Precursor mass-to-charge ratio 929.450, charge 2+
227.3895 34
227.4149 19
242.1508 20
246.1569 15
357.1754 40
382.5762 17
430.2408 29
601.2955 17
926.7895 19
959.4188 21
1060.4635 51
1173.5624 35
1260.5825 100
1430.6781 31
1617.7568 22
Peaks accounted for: 246.1569 y2 +AR, 430.2408 y4 +PS, 601.2955 y6 +GN, 959.4188 y9 +DNE, 1060.4635 y10 +T, 1173.5624 y11 +I, 1260.5825 y12 +S, 1430.6781 y14 +GI, 242.1508 b2 +IQ, 357.1754 b3 +D
Best candidate: IQDAGISITDNEGNPSAR
Est. probability: 0.99
PTMs: none | Formula: C75H124N24O31 | Theoretical neutral mass: 1856.8864 Da | Protein match: RNA polymerase sigma factor SigA (sigA, P0A4I9) | Location: 55-72 | Precursor neutral mass: 1856.885 Da

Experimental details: Taxonomy: Streptococcus pneumoniae D39. Experimental condition: strain: D39; material: cell lysate; medium: C+Y medium; time: exponential phase (OD600 0.2); extract: GFP-Trap pull-down. Proteolysis was carried out with trypsin. Instrument = Orbitrap Exploris 480.